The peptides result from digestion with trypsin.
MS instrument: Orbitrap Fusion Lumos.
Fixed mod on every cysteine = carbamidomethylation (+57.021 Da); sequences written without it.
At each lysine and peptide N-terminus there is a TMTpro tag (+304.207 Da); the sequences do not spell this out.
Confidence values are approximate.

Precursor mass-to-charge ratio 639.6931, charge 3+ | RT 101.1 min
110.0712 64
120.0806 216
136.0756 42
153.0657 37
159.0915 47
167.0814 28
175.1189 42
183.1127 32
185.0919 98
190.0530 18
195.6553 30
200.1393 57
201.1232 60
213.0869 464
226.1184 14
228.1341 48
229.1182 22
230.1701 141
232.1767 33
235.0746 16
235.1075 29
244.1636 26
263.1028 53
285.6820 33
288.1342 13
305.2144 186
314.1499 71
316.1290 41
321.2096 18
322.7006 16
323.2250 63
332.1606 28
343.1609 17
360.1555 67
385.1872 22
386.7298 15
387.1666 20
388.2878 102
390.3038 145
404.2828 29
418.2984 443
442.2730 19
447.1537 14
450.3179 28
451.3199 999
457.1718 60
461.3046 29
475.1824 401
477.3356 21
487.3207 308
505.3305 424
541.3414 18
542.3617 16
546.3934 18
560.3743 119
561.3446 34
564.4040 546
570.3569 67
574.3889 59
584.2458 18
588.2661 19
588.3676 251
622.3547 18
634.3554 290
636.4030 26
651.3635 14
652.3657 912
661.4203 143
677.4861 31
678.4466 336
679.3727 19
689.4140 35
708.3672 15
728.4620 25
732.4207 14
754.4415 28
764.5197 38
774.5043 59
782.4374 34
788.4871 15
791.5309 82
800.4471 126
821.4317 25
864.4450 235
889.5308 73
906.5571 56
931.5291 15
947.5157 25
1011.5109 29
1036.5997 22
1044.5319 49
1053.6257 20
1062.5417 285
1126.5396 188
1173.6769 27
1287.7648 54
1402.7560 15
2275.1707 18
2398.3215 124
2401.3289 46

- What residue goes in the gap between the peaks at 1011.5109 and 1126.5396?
  gap=115.0287; residue=aspartate (D); residue mass=115.0269

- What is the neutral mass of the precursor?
  A neutral mass of 1916.057 Da follows from (m/z − 1.00728) × 3.

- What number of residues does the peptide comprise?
  The peptide is 11 residues long.

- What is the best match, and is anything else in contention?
  ISM(ox)PDFDLNLK, probability 0.99

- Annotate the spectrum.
  y1 (451.3199), y2 (564.4040), y3 (678.4466), y4 (791.5309), y5 (906.5571), y6 (1053.6257), b1 (418.2984), b2 (505.3305), b3 (652.3657), b5 (864.4450), b6 (1011.5109), b7 (1126.5396), y2-H2O (546.3934), y3-NH3 (661.4203), y4-NH3 (774.5043), y5-NH3 (889.5308), y6-NH3 (1036.5997), b2-H2O (487.3207), b3-CH4SO (588.3676), b3-H2O (634.3554), b5-CH4SO (800.4471), b6-CH4SO (947.5157), b7-CH4SO (1062.5417), b10-CH4SO (1402.7560), a1 (390.3038), a2 (477.3356), PD-CO internal (185.0919), LN-CO internal (200.1393), DL-CO internal (201.1232), PD internal (213.0869), LN internal (228.1341), DL internal (229.1182), SM(ox) internal (235.0746), DF-CO internal (235.1075), DF internal (263.1028), DLN internal (343.1609), PDF internal (360.1555), SM(ox)PD internal (447.1537), PDFD internal (475.1824), PDFDL internal (588.2661), Imm-F (120.0806), whole tag (305.2144)

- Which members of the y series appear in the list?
  y1, y2, y3, y4, y5 and y6.